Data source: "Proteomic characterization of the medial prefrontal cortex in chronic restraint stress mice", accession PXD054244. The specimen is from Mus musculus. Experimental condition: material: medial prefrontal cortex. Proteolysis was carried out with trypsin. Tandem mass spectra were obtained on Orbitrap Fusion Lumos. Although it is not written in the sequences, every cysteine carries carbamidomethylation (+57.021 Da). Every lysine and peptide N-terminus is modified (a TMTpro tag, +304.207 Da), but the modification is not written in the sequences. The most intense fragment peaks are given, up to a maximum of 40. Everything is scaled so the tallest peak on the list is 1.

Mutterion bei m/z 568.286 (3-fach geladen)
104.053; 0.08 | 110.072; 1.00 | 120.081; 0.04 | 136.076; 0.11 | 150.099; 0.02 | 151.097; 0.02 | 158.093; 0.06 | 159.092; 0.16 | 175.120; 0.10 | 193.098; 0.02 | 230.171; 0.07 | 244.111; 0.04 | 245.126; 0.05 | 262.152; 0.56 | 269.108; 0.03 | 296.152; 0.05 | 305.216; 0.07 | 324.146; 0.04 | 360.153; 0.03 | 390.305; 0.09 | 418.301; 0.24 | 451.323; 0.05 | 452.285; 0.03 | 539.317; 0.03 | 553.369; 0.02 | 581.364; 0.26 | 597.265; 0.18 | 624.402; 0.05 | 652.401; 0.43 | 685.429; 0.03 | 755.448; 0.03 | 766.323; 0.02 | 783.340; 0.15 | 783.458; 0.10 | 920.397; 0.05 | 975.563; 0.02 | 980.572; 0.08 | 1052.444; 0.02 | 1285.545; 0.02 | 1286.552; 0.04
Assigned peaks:
M immonium: 104.053
H immonium: 110.072
Y immonium: 136.076
y1-NH3: 158.093
W immonium: 159.092
y1: 175.120
WG internal: 244.111
y2-NH3: 245.126
y2: 262.152
MH internal: 269.108
HW-CO internal: 296.152
whole tag: 305.216
HW internal: 324.146
y3-NH3: 360.153
a1: 390.305
b1: 418.301
a2: 553.369
b2: 581.364
y5: 597.265
a3: 624.402
b3: 652.401
y6-NH3: 766.323
y6: 783.340
y7: 920.397
y10: 1285.545
Ranking:
1. IYAMHWGYDSR 99%
Modifications: only the fixed ones; Molecular formula: C72[13C]7H112N18[15N]2O20S; Matched intensity: 87%; Bond coverage: 8 of 10; From protein: Guanine nucleotide-binding protein subunit beta-4 (Gnb4, P29387); Location: 58-68; Precursor neutral mass: 1701.836 Da; Residues the ladder does not order: G7-D9